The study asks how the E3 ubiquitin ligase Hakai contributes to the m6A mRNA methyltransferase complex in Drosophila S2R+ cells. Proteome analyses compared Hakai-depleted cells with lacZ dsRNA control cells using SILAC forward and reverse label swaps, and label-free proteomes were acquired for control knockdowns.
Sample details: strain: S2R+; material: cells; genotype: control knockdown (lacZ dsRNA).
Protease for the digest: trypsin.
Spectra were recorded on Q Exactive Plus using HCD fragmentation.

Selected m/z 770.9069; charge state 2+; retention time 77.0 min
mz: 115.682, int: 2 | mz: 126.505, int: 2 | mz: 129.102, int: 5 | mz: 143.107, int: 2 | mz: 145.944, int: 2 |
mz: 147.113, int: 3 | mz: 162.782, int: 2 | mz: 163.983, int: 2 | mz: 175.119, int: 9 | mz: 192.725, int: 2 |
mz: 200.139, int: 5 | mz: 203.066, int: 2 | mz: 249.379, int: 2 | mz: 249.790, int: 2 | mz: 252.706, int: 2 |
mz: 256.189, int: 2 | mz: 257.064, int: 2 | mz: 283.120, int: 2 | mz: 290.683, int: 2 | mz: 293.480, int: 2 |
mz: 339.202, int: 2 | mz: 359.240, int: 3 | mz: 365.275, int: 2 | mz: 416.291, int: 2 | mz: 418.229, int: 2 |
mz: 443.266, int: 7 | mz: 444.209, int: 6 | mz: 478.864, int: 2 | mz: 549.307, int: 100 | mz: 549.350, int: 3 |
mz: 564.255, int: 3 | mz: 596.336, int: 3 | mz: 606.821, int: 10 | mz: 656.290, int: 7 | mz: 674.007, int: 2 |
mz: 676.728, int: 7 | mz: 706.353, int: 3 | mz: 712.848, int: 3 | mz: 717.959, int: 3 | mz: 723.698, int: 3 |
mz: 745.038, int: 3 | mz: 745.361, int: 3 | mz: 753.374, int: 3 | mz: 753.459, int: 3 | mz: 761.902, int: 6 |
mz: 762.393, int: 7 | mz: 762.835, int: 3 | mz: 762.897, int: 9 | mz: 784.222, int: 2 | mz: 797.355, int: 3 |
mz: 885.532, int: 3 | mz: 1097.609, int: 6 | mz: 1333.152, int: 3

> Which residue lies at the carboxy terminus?
Arginine, written R.

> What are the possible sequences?
AKEDPDQLREALR [almost certain]

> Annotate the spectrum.
y_1 (175.12), b_2 (200.14), y_3 (359.24), y_7^2+ (443.27), b_4 (444.21), y_9^2+ (549.31), y_10^2+ (606.82), b_6 (656.29), parent-18^2+ (761.90), parent-17^2+ (762.39), parent-17^2+ iso1 (762.90), y_7 (885.53), y_9 (1097.61)

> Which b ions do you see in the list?
b2, b4 and b6.

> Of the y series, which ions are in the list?
y1, y3, y7, y9 and y10.

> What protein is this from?
Protein lava lamp (lva, Q8MSS1), residues 1020 to 1032.

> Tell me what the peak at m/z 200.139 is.
The peak at m/z 200.139 is b_2: the first 2 residues (AK), charge 1+.